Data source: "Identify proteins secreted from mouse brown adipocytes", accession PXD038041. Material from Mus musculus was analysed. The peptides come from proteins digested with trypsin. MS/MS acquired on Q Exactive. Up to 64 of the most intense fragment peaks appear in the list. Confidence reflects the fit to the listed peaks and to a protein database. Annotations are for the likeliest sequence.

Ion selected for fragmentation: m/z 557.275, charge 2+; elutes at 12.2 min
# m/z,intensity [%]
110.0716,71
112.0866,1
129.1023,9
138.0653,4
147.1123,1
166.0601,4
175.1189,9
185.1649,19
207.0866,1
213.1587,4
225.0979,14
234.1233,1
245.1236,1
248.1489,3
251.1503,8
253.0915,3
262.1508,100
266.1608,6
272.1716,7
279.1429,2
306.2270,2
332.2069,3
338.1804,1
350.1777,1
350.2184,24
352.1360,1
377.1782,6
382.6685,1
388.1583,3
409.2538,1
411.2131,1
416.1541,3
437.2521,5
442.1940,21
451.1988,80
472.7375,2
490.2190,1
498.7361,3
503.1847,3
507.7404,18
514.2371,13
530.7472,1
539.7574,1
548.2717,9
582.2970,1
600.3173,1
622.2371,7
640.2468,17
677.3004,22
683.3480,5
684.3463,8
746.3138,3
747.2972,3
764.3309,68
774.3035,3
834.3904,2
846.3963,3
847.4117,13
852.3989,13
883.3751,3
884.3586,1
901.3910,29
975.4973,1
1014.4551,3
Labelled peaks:
y2 262.1508
y7^2+ 451.1988
Imm-H 110.0716
y6 764.3309
y7 901.3910
b3 350.2184
y5 677.3004
y7-H2O^2+ 442.1940
a2 185.1649
y8^2+ 507.7404
int. HS 225.0979
y4 514.2371
b7 852.3989
parent-H2O^2+ 548.2717
y1 175.1189
int. LH 251.1503
y3 377.1782
b4 437.2521
b2 213.1587
y6-H2O 746.3138
b3-H2O 332.2069
int. SYHD 503.1847
y8-H2O^2+ 498.7361
int. HD 253.0915
int. HSY 388.1583
int. YHD 416.1541
y7-H2O 883.3751
b7-H2O 834.3904
y2-NH3 245.1236
Imm-R-NH3 112.0866
int. HS-H2O 207.0866
y7-NH3 884.3586
b5-H2O 582.2970
y6^2+ 382.6685
a4 409.2538
int. LHS 338.1804
b5 600.3173
Best candidate: VLHSYHDSR
Est. probability: 99%
Molecular formula: C48H72N16O15
Cleavages seen: 8 of 8
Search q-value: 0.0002
Species: Mus musculus
Observed mass: 1112.535 Da